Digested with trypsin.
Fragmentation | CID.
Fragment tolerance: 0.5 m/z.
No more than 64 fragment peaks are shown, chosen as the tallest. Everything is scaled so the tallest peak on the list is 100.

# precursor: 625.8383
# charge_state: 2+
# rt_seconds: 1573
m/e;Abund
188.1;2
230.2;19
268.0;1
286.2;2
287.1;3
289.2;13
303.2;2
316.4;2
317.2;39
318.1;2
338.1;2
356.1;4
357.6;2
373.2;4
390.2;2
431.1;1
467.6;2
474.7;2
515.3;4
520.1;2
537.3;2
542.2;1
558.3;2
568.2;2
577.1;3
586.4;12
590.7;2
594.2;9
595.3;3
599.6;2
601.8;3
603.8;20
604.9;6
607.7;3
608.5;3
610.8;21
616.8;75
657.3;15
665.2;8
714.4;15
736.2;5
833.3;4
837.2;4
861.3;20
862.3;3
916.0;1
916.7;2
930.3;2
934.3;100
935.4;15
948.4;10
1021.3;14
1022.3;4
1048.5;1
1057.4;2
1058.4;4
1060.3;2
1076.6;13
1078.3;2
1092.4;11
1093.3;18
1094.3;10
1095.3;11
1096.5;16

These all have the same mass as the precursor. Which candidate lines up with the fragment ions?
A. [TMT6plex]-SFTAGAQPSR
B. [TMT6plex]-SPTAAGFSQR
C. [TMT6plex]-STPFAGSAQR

B: [TMT6plex]-SPTAAGFSQR.

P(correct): 99%
Annotated peaks: y2-NH3 = 286.2 | a1 = 289.2 | b1 = 317.2 | y3-NH3 = 373.2 | y3 = 390.2 | b3 = 515.3 | y5-NH3 = 577.1 | b4 = 586.4 | y5 = 594.2 | y5 iso1 = 595.3 | parent-H2O^2 = 616.8 | b5 = 657.3 | y6 = 665.2 | b6 = 714.4 | y7 = 736.2 | a7 = 833.3 | y8 = 837.2 | b7 = 861.3 | b7 iso1 = 862.3 | b8-H2O = 930.3 | y9 = 934.3 | y9 iso1 = 935.4 | b8 = 948.4 | b9-H2O = 1058.4 | b9 = 1076.6